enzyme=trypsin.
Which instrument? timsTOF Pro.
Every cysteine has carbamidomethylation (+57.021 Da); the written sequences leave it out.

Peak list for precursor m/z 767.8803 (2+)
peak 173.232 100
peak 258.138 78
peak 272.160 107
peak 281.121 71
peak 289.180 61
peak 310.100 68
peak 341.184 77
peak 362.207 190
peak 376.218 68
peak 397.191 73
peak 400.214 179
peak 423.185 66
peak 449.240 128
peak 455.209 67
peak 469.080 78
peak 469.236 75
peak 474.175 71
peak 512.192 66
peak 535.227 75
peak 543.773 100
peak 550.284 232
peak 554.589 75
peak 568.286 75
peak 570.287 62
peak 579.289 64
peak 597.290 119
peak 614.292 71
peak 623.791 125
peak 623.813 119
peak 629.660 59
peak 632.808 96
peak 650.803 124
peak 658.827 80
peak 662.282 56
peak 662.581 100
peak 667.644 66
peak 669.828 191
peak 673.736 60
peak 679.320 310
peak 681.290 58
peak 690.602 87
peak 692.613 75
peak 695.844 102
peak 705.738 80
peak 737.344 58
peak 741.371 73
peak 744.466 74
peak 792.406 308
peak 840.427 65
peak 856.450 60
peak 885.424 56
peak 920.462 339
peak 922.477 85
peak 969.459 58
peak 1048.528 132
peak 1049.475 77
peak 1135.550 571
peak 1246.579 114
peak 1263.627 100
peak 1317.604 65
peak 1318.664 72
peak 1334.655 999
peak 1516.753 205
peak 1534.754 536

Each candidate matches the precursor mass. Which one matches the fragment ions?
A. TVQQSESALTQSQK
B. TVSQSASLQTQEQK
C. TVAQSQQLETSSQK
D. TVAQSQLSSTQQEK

C, which is TVAQSQQLETSSQK. Matched b and y ion counts: 2 for A, 1 for B, 14 for C and 8 for D.

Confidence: 0.99
Explained peaks:
ion	m/z
y12	1334.655
y10	1135.550
y8	920.462
y6	679.320
y7	792.406
y5	550.284
y3	362.207
b4	400.214
y9	1048.528
y4	449.240
y11-NH3^2+	623.791
b6-H2O	597.290
y11-NH3	1246.579
b3	272.160
y11	1263.627
y12-H2O^2+	658.827
b5-H2O	469.236
y10^2+	568.286
y12-NH3	1317.604
b8	856.450